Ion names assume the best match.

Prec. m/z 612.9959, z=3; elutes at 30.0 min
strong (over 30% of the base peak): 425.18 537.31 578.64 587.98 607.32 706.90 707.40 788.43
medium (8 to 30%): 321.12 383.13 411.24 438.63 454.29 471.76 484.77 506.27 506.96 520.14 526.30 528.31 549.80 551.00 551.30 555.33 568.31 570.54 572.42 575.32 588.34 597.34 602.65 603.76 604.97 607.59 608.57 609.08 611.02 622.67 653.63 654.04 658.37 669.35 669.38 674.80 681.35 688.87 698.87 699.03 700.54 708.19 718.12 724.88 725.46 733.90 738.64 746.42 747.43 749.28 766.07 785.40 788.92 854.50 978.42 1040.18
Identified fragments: b3 = 425.18, y8-NH3 2+ = 471.76, precursor-NH3 3+ = 607.32, y11 2+ = 658.37, y12 2+ = 706.90, y6 = 746.42, y13 2+ = 788.43
Best hit: NFYPKDINVKWKIDG [0.90]
PTMs: none
Elemental formula: C87H129N21O23
Precursor mass error: +4.8 ppm

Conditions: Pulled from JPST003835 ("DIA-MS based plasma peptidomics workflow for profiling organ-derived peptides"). Sample organism: Mus musculus. Sample details: material: liver; extract: endogenous peptide extract. There was no protease digestion in this experiment. MS used: timsTOF HT.